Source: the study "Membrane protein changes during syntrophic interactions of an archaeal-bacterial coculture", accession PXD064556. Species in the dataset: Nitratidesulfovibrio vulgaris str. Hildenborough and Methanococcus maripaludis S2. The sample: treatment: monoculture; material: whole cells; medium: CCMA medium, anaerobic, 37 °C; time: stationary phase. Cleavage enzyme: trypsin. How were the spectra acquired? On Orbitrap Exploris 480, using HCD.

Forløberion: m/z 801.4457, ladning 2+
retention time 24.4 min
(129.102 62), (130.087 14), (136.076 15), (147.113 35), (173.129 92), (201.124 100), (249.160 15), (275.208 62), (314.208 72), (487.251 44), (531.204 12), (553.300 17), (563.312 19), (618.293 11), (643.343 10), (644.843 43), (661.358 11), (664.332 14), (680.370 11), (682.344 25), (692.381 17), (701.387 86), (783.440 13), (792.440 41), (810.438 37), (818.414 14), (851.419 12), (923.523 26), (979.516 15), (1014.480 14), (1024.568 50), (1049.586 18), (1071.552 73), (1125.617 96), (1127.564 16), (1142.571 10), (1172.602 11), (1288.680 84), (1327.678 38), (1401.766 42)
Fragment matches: 201.124 = b2, 1125.617 = y9, 173.129 = a2, 701.387 = y11(2+), 1288.680 = y10, 314.208 = b3, 129.102 = y1-18, 275.208 = y2, 1024.568 = y8, 644.843 = y10(2+), 1401.766 = y11, 1327.678 = b11, 810.438 = y6, 147.113 = y1, 923.523 = y7, 682.344 = y5, 563.312 = y9(2+), 1049.586 = b9, 553.300 = y4, 692.381 = y11-18(2+), 136.076 = immonium Y, 130.087 = y1-17, 661.358 = b6-18
Interpretation: SILYTTLKEYDKK
ID confidence: 99%
Modified residues: none | Molecular formula: C74H120N16O23 | Theoretical neutral mass: 1600.8712 Da | Precursor error: +3.5 ppm | Matched intensity: 76% | Bonds covered: 10 of 12 | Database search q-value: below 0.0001 | Protein: Anaerobic Ribonucleoside-triphosphate reductase (nrdD, Q6M0P2) | Location: 65-77 | Protein's organism: Methanococcus maripaludis | Residues the ladder does not order: S1-I2, Y10-D11